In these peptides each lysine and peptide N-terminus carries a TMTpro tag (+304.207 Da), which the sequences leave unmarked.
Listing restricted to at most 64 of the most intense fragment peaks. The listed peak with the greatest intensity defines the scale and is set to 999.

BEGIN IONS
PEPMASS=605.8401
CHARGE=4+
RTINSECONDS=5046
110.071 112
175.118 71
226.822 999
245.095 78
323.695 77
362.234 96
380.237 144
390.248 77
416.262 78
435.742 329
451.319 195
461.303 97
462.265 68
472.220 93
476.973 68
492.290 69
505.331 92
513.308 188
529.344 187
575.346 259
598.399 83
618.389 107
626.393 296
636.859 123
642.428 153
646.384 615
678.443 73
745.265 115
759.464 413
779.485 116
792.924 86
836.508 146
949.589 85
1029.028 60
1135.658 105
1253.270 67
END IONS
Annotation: y1 +R 175.118; y3 +QL 416.262; y4 +L 529.344; y5 +I 642.428; y6 +H 779.485; y6 2+ 390.248; y7 +G 836.508; y8 +I 949.589; y10 +DA 1135.658; y11 2+ +H 636.859; b1 +G 362.234; b2 +V 461.303; b3 +N 575.346; b4 +A 646.384; b5 +I 759.464; b12 2+ 792.924; a4 618.389; int(HILQ) 492.290; Imm-H 110.071
Peptide call: GVNAIELM[Oxidation]HDAIGHILQLR 99%
Intensity explained: 50% | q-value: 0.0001 | Order not shown by the fragments: E6-M8, D10-A11, Q17-L18

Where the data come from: Digestion of the proteins employed trypsin. Tandem mass spectra were obtained on Orbitrap Fusion Lumos.